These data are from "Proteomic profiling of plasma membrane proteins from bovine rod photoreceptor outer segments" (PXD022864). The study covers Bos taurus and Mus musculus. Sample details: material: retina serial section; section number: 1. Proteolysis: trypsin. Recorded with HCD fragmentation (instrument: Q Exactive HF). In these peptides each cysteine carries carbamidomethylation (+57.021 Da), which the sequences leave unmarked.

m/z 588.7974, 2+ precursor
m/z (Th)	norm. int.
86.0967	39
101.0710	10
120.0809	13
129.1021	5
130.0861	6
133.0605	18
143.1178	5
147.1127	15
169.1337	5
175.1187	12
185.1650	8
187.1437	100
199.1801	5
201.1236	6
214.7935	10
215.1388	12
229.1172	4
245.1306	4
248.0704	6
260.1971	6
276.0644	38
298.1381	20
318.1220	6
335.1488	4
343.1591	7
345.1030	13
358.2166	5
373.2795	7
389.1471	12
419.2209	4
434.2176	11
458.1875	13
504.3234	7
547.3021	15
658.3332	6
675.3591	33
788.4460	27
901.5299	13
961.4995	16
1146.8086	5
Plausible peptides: {"DCLLQIVCR": "99%"}
PTMs: only the fixed ones | Formula: C48H85N15O15S2 | Cleavages seen: 7 of 8 | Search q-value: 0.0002 | Protein: Pleckstrin homology domain-containing family B member 2 (Plekhb2, Q9QZC7) | Order not fixed by the main ion series: D1-C2
Interpreted peaks: {"imm(L/I)": 86.0967, "b2": 276.0644, "y5": 675.3591, "y6": 788.4460, "y4": 547.3021, "y7": 901.5299, "b3": 389.1471, "y1": 175.1187, "y3": 434.2176, "imm(Q)": 101.0710, "y5-NH3": 658.3332, "a2": 248.0704, "y2-NH3": 318.1220, "y2": 335.1488}